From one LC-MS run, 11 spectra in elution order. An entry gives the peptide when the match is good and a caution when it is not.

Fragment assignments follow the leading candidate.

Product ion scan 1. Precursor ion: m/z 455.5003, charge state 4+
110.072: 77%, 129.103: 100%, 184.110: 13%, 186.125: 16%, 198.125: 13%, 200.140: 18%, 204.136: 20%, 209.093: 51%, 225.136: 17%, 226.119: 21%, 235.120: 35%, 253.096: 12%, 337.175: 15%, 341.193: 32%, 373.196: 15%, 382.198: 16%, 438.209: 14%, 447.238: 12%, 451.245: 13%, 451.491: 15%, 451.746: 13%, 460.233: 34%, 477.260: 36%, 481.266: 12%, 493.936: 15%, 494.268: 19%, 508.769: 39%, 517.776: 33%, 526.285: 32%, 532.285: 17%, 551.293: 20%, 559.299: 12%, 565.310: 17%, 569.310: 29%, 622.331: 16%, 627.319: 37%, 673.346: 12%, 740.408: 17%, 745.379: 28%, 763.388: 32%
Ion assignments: -
Interpretation: unidentified

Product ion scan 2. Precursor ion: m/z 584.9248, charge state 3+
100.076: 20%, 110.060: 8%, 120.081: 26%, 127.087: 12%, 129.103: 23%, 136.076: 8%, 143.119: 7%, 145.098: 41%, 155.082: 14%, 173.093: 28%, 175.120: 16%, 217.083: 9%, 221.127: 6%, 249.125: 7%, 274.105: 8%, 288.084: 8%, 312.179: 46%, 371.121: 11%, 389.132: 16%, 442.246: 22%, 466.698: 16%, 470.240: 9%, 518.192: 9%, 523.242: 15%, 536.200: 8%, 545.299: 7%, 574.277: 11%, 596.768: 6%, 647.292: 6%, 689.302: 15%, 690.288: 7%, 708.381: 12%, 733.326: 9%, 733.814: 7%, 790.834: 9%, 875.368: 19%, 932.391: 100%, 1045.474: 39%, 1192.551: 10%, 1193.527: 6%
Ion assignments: y1 +R = 175.120 | y2 +H = 312.179 | y4 +FD = 574.277 | y5 +D = 689.302 | y7 +GE = 875.368 | y8 +G = 932.391 | y8++ = 466.698 | y9 +L = 1045.474 | y9++ = 523.242 | y10 +F = 1192.551 | y10++ = 596.768 | y11++ +T = 647.292 | y13++ +GD = 733.326 | y14++ +N(deam) = 790.834 | b2 +AT = 173.093 | b2-H2O = 155.082 | a2 = 145.098 | internal TN(deam) = 217.083 | internal TF-CO = 221.127 | internal TF = 249.125 | internal TN(deam)G = 274.105 | internal N(deam)GD = 288.084 | internal TN(deam)GD = 389.132 | F immonium = 120.081
Interpretation: ATN(deam)GDTFLGGEDFDHR
Reliability: 0.90
Competing matches: n/a
Protein match: Chaperone protein DnaK (dnaK, A0A4P6HJ80) | Residues: 213-228

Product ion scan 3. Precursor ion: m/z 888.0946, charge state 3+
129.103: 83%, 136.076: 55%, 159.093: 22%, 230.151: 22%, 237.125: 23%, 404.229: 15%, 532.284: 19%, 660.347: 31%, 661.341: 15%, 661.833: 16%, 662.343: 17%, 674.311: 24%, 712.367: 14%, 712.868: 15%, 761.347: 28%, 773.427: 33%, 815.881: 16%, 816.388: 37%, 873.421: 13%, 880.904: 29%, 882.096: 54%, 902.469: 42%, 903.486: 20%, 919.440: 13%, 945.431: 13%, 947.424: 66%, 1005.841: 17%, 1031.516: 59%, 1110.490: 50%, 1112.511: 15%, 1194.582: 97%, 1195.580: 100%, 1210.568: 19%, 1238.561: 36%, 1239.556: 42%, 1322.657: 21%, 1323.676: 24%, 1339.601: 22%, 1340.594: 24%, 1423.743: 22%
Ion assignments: y4 = 404.229 | y5 +Q = 532.284 | y6 +Q = 660.347 | y7 +L = 773.427 | y8 +E = 902.469 | y9 +E = 1031.516 | y10 +Y = 1194.582 | y11 +K = 1322.657 | y11++ = 661.833 | y12 +T = 1423.743 | y12++ = 712.367 | b6 = 674.311 | b7 +S = 761.347 | b8 +W = 947.424 | b9 +Y = 1110.490 | b10 +Q = 1238.561 | b11 +T = 1339.601 | b13++ +KY = 815.881 | precursor-NH3+++ = 882.096 | internal TK = 230.151 | Y immonium = 136.076 | W immonium = 159.093 | y12++ isotope = 712.868 | b13++ isotope = 816.388 | y10 isotope = 1195.580 | b10 isotope = 1239.556 | b11 isotope = 1340.594
Interpretation: SRTEAESWYQTKYEELQQTAGR isolated at M+1
Reliability: 0.90
Competing matches: n/a
Protein match: Keratin, type II cytoskeletal 5 (KRT5, P13647) | Residues: 353-374

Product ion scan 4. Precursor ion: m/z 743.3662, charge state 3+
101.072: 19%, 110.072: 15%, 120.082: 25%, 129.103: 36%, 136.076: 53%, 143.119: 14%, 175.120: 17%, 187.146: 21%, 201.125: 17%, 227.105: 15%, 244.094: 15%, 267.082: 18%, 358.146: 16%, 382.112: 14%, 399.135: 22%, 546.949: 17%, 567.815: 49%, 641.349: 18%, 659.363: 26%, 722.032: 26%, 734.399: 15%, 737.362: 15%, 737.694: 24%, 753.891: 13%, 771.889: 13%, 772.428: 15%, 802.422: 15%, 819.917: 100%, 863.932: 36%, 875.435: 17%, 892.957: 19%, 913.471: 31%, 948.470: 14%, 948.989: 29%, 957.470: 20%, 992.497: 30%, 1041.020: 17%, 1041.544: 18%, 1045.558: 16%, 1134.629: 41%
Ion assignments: y1 +R = 175.120 | y6 = 659.363 | y7 +L = 772.428 | y14++ = 753.891 | y16++ +GY = 863.932 | y17++ +V = 913.471 | y18++ +A = 948.989 | y19++ +S = 992.497 | y20++ +P = 1041.020 | y6-H2O = 641.349 | precursor-CH4SO+++ = 722.032 | precursor-H2O+++ = 737.362 | precursor-NH3+++ = 737.694 | Q immonium = 101.072 | Y immonium = 136.076
Interpretation: M(ox)PSAVGYQPTLGTDLGGLQER + a sodium ion in place of a proton (+21.982 Da) (site open)
Reliability: 0.30
Competing matches: MP(ox)SAVGYQPTLGTDLGGLQER and a sodium ion in place of a proton (+21.982 Da), position not fixed by the fragments - 0.05
Localization is not certain.

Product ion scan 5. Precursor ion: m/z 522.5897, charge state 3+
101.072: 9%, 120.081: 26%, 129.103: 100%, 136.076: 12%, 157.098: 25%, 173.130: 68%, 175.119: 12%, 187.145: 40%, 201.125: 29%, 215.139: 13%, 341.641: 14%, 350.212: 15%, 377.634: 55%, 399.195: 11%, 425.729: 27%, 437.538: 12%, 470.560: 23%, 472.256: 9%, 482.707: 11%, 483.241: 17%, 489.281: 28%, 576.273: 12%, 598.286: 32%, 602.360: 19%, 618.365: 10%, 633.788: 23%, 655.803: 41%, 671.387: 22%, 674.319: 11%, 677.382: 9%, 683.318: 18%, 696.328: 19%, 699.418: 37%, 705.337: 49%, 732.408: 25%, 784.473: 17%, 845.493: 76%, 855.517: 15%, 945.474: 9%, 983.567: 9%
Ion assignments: y1 +R = 175.119 | y4 +NIS = 489.281 | y5 +L = 602.360 | y6 +P = 699.418 | y6++ = 350.212 | y8++ +D(ca)L = 483.241 | y10++ +TE = 598.286 | y11++ +D = 655.803 | y11+++ = 437.538 | y12++ +V = 705.337 | y12+++ = 470.560 | b2 +GV = 157.098 | y4-NH3 = 472.256 | y12-H2O++ = 696.328 | a2 = 129.103
Interpretation: GVVDTEDLPLNISR with a calcium ion in place of two protons (+37.947 Da) (unlocalised)
Reliability: 0.90
Competing matches: n/a
Protein match: Chaperone protein HtpG (htpG, A0A4P6HHB8) | Residues: 314-327

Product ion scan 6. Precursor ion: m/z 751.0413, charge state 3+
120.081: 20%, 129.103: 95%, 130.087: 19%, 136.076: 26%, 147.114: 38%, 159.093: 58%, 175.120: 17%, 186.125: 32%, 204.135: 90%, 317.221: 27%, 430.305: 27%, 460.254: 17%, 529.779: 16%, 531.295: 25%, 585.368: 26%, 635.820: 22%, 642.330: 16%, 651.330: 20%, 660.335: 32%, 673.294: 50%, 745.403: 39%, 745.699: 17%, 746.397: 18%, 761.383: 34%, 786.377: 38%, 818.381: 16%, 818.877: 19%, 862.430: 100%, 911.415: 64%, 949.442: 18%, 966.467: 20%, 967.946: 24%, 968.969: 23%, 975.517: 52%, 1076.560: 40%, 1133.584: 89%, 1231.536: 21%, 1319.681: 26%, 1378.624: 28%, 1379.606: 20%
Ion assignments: y1 +K = 147.114 | y2 +G = 204.135 | y3 +L = 317.221 | y4 +I = 430.305 | b6 = 673.294 | b7 +L = 786.377 | b8 +Y = 949.442 | b10 +H(ox)E = 1231.536 | b11 +F = 1378.624 | b13++ +KE = 818.381 | b15++ +AD = 911.415 | b16++ +I = 967.946 | y1-H2O = 129.103 | y1-NH3 = 130.087 | y2-H2O = 186.125 | F immonium = 120.081 | Y immonium = 136.076 | b13++ isotope = 818.877
Interpretation: TREGNDLYH(ox)EFKEADILGK
Reliability: 0.75
Competing matches: n/a

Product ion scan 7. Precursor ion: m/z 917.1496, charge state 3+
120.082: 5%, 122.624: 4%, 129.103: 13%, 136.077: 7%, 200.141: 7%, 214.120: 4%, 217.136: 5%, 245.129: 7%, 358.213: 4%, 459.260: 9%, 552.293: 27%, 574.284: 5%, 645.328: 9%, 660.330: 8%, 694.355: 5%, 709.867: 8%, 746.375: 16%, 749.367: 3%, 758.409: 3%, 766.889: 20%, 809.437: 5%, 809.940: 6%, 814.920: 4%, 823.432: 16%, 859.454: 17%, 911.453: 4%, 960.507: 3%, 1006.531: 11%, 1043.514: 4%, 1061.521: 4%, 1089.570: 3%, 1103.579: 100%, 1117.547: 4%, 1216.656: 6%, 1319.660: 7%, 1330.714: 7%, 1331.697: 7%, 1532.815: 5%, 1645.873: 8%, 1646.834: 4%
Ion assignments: y5 = 459.260 | y6 +D = 574.284 | y7 +A = 645.328 | y8 +T = 746.375 | y9 +I = 859.454 | y10 +F = 1006.531 | y11 +P = 1103.579 | y11++ = 552.293 | y12 +L = 1216.656 | y13 +N = 1330.714 | b2 +AK = 200.141 | b9 = 960.507 | b10 +E = 1089.570 | b12 +TE = 1319.660 | b12++ = 660.330 | b13++ +V = 709.867 | b14++ +N = 766.889 | b15 +L = 1645.873 | b15++ = 823.432 | y1-H2O = 129.103 | b15-NH3++ = 814.920 | internal VN = 214.120 | internal PF-CO = 217.136 | internal PF = 245.129 | internal LPF = 358.213 | F immonium = 120.082
Interpretation: AKKELSTAMETEVNLPFITADASGPK isolated at M+1
Reliability: 0.99
Competing matches: n/a
Protein match: Chaperone protein DnaK (dnaK, A0A4P6HJ80) | Residues: 262-287

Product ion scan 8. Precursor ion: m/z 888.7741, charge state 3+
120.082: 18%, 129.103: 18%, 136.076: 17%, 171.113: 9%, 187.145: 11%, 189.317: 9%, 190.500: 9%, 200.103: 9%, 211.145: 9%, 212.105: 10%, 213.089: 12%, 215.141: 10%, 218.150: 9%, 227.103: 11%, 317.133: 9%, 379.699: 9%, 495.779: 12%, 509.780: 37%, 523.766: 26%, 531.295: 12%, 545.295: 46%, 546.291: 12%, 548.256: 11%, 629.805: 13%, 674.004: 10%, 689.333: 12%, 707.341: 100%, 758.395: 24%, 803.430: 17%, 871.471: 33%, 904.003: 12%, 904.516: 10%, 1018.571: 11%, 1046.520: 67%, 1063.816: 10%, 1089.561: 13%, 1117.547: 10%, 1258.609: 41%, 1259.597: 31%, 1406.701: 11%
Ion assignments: y2 +AK = 218.150 | y6 = 707.341 | y9 +PEI = 1046.520 | y9++ = 523.766 | y11 +PD = 1258.609 | y11++ = 629.805 | b5 = 548.256 | b7 +PI = 758.395 | b7++ = 379.699 | b8 +I = 871.471 | b9++ +F = 509.780 | b10 +A = 1089.561 | b10++ = 545.295 | y1-H2O = 129.103 | y6-H2O = 689.333 | internal PI = 211.145 | internal NP = 212.105 | internal PD = 213.089 | internal PE = 227.103 | F immonium = 120.082 | Y immonium = 136.076
Interpretation: SM(ox)AKNPIIFAMANPDPEIPYNDAK isolated at M+1
Reliability: 0.80
Competing matches: SM(ox)AKNPIIFAMAN(deam)PDPEIPYNDAK - 0.10
Deamidation and a 13C precursor both add about 1 Da.
Protein match: Malate dehydrogenase (C3Y92_04735, A0A4P6HIF0) | Residues: 274-297

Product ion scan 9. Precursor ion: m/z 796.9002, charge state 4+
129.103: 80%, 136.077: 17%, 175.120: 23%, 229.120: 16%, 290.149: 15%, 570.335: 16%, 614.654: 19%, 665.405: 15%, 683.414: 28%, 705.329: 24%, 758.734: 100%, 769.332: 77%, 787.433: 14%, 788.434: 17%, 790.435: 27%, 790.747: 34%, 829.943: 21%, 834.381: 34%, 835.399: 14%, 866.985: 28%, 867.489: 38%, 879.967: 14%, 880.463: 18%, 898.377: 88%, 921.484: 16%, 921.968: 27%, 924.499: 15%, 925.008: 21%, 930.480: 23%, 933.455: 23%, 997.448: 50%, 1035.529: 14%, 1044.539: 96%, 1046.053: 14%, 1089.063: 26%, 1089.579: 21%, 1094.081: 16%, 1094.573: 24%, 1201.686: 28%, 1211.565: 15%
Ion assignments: y1 +R = 175.120 | y2 +D = 290.149 | y6 = 769.332 | y7 +E = 898.377 | y8 +V = 997.448 | y10 +DV = 1211.565 | y22+++ = 834.381 | b6 = 570.335 | b7 +I = 683.414 | b17++ = 879.967 | b18++ +T = 930.480 | b20++ +LD = 1044.539 | b21++ +V = 1094.081 | y8-CH4SO = 933.455 | b7-H2O = 665.405 | b18-H2O++ = 921.484 | b18-NH3++ = 921.968 | b20-H2O++ = 1035.529 | a2 = 129.103 | internal VE = 229.120 | b17++ isotope = 880.463 | b21++ isotope = 1094.573
Interpretation: VGKEGVITVEEAKGMETTLDVVEGM(ox)QFDR isolated at M+1
Reliability: 0.90
Competing matches: n/a
Protein match: Chaperonin GroEL (groL, A0A4V0YRB5) | Residues: 169-197

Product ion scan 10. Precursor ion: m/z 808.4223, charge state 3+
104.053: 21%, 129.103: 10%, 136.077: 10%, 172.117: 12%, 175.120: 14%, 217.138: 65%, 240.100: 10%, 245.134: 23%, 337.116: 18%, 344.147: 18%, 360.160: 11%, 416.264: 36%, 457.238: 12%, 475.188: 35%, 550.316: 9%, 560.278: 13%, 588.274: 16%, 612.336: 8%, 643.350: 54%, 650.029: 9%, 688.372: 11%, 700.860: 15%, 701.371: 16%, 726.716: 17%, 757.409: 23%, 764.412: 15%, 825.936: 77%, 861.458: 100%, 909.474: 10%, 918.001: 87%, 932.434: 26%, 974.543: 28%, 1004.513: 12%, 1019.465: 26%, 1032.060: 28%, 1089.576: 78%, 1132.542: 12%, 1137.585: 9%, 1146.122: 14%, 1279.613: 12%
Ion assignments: y1 +R = 175.120 | y3 +LQ = 416.264 | y9++ = 550.316 | y11++ +GE = 643.350 | y12++ +D = 700.860 | y13++ +I = 757.409 | y14++ +H = 825.936 | y15++ +A = 861.458 | y16++ +L = 918.001 | y17++ +L = 974.543 | y18++ +D = 1032.060 | y18+++ = 688.372 | y19++ +D = 1089.576 | y19+++ = 726.716 | y20++ +L = 1146.122 | y20+++ = 764.412 | b2 +ML = 245.134 | b3 +D = 360.160 | b4 +D = 475.188 | b5 +L = 588.274 | b6 +L = 701.371 | y16-NH3++ = 909.474 | y20-NH3++ = 1137.585 | b9-H2O = 1004.513 | b10-H2O++ = 560.278 | a2 = 217.138 | internal LDD = 344.147 | M immonium = 104.053
Interpretation: MLDDLLAHIDGEREAVIDLQR isolated at M+1
Reliability: 0.99
Competing matches: n/a
Protein match: Diaminopimelate aminotransferase (C3Y92_12020, A0A4P6HRI5) | Residues: 1-21

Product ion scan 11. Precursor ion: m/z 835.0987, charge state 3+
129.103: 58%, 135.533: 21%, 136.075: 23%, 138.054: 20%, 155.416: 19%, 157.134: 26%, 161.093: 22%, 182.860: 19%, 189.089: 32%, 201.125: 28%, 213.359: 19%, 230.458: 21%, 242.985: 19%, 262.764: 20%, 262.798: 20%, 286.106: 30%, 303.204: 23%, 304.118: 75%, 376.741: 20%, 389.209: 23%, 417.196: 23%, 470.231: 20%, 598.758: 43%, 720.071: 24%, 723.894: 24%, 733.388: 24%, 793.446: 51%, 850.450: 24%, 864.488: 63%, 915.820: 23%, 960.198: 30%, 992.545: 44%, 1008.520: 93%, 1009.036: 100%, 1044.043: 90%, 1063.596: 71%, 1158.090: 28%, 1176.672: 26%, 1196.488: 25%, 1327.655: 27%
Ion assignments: y3 +GVK = 303.204 | y7 = 793.446 | y8 +A = 864.488 | y9 +Q = 992.545 | y10 +A = 1063.596 | y11 +L = 1176.672 | y20++ = 1008.520 | y21++ +A = 1044.043 | y23++ +DI = 1158.090 | b2 +TS = 189.089 | b3 +D = 304.118 | b4 +I = 417.196 | y1-H2O = 129.103 | b3-H2O = 286.106 | b5-H2O = 470.231 | b13-H2O = 1196.488 | a2 = 161.093
Interpretation: TSDIAGDGTTTATILAQAIFTEGVK and a sodium ion in place of a proton (+21.982 Da), position not fixed by the fragments
Reliability: 0.40
Competing matches: n/a

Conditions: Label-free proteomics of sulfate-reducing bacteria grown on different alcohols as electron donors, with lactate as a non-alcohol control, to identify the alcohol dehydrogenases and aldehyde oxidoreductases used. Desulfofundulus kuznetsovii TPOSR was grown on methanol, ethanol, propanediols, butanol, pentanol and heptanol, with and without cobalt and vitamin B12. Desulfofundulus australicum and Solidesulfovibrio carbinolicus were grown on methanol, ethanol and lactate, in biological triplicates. For digestion, trypsin was used. Setup: Orbitrap Exploris 480, HCD.